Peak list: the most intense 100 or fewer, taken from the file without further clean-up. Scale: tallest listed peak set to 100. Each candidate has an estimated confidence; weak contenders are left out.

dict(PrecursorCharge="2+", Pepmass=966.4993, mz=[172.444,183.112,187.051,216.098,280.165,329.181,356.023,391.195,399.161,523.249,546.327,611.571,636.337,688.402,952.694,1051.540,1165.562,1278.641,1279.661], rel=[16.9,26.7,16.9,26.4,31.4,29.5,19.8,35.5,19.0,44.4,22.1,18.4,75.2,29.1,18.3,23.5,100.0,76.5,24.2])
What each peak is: 546.327 y6 | 688.402 y8 +AA | 1051.540 y11 +TMM | 1165.562 y12 +N | 1278.641 y13 +I | 523.249 b5-H2O | 636.337 b6-H2O | 216.098 TN internal | 329.181 TNL internal
Best hit: EPVTNLINTMMAAGGALTK (very likely, 90%)
PTMs: none | Formula: C82H142N22O27S2 | Share of listed intensity explained: 65% | Bonds covered: 5 of 18 | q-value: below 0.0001 | Organism: Bacillus subtilis | Observed mass: 1930.984 Da | Order not fixed by the main ion series: E1-L6, T9-M11, G14-K19

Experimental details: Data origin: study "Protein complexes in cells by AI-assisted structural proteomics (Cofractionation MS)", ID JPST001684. The sample was obtained from Bacillus subtilis subsp. subtilis str. 168. Protein digestion was performed with trypsin. Measurements were performed with Q Exactive as the instrument.